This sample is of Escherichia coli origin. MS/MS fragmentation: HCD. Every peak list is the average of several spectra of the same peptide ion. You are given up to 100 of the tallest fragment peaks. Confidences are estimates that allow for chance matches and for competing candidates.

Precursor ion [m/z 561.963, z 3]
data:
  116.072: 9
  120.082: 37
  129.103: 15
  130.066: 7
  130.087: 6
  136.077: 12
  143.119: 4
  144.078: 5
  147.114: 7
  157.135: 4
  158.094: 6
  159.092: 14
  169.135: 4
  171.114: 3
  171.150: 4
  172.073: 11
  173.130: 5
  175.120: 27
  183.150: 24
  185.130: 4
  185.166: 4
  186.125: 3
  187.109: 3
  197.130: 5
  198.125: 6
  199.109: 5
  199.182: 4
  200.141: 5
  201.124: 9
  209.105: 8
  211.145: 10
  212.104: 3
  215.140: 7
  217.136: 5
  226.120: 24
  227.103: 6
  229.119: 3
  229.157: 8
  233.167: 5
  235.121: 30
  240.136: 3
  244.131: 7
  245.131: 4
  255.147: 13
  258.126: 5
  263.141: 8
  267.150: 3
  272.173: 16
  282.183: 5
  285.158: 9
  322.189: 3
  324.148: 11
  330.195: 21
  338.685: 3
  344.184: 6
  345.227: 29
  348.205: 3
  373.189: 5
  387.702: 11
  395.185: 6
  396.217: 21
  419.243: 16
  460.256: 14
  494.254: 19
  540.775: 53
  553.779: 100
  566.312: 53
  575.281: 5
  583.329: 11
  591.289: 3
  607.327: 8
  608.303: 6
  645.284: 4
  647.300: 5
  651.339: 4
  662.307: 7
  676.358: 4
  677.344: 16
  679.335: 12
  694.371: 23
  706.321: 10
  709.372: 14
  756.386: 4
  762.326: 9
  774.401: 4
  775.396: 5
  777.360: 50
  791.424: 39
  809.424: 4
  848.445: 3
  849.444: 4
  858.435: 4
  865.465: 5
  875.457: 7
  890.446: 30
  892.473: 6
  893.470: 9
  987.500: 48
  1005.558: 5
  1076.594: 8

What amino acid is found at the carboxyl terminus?
Arginine, i.e. R.

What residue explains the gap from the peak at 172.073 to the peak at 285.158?
The peaks are 113.085 apart, matching leucine or isoleucine (L/I) with residue mass 113.084.

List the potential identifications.
NGLWHALTPQFFPR
Match probability: 99%
Other contenders: none close

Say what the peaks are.
566.312 y4
791.424 y6
120.082 imm F
175.120 y1
694.371 y5
396.217 y6^2+
494.254 internal-GLWH
677.344 y5-17
419.243 y3
272.173 y2
159.092 imm W
255.147 y2-17
679.335 b6
172.073 b2
285.158 b3
893.470 b8
607.327 y10^2+
1076.594 y9
875.457 b8-18
662.307 b6-17
395.185 internal-WHA
608.303 b5
158.094 y1-17
892.473 y7
865.465 a8
1005.558 y8
775.396 b7-17
144.078 a2
373.189 internal-PQF
651.339 a6
322.189 internal-HAL
267.150 b3-18

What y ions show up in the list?
y1, y2, y3, y4, y5, y6, y7, y8, y9 and y10.

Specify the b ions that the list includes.
b2, b3, b5, b6 and b8.